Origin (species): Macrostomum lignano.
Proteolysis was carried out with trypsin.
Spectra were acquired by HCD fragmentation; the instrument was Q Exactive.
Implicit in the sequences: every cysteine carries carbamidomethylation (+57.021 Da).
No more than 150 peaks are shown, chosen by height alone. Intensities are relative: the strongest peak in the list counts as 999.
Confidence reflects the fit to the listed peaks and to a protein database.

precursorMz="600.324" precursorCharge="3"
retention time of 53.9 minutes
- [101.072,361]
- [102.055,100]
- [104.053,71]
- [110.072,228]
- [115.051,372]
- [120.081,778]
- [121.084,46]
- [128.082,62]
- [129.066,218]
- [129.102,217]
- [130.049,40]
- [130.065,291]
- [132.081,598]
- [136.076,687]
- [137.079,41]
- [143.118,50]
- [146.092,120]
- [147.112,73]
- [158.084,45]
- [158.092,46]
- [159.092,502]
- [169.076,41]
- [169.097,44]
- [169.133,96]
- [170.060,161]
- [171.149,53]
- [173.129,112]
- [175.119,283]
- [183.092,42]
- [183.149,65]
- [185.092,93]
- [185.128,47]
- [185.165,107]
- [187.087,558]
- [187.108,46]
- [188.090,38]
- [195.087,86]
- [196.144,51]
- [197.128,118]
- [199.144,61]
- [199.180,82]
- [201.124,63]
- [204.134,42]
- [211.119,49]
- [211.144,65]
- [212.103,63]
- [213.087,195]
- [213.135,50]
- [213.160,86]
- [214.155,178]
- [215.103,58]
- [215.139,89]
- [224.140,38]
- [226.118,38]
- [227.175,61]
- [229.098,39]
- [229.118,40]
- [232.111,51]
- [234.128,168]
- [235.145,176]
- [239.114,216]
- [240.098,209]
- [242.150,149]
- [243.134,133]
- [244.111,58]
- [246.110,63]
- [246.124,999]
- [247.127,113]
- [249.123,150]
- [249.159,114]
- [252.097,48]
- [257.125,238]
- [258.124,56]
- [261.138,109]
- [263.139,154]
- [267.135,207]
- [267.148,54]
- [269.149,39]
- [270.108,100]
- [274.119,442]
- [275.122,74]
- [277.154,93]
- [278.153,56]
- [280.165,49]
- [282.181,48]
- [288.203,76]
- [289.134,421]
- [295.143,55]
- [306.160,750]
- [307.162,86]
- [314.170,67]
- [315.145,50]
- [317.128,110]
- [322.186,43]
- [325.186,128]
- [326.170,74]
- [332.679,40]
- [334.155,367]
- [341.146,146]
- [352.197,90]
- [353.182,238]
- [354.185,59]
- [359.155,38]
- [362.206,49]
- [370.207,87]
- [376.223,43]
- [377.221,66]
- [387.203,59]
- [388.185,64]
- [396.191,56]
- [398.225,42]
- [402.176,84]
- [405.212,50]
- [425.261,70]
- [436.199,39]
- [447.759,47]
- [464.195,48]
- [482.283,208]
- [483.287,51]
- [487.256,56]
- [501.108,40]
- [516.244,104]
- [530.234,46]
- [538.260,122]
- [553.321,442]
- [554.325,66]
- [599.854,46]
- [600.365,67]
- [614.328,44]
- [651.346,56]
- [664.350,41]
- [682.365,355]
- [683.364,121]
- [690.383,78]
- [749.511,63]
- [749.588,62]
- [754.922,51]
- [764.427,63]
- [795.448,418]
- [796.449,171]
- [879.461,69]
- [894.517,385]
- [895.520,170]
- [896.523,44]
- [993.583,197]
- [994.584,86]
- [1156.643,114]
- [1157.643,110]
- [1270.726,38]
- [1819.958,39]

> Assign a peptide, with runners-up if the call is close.
SWQQIYVVLEAGHLR [0.99]

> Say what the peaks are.
246.124 (a2), 136.076 (immonium Y), 159.092 (immonium W), 274.119 (b2), 553.321 (y5), 795.448 (y7), 894.517 (y8), 101.072 (immonium Q), 682.365 (y6), 175.119 (y1), 110.072 (immonium H), 482.283 (y4), 993.583 (y9), 796.449 (y7+i), 895.520 (y8+i), 683.364 (y6+i), 1156.643 (y10), 247.127 (a2+i), 1157.643 (y10+i), 102.055 (immonium E), 370.207 (internal QQI), 994.584 (y9+i), 402.176 (b3), 288.203 (y2), 275.122 (b2+i), 425.261 (y3), 314.170 (internal LEA), 554.325 (y5+i), 754.922 (y13-17^2), 483.287 (y4+i), 213.135 (y3^2), 405.212 (internal QIY), 362.206 (internal YVV), 447.759 (y8^2), 530.234 (b4), 158.092 (y1-17), 896.523 (y8+2i), 376.223 (internal IYV), 398.225 (y7^2), 137.079 (immonium Y+i), 664.350 (y6-18), 332.679 (y6-18^2)

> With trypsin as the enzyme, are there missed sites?
No.

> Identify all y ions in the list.
y1, y2, y3, y4, y5, y6, y7, y8, y9 and y10.

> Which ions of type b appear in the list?
b2, b3 and b4.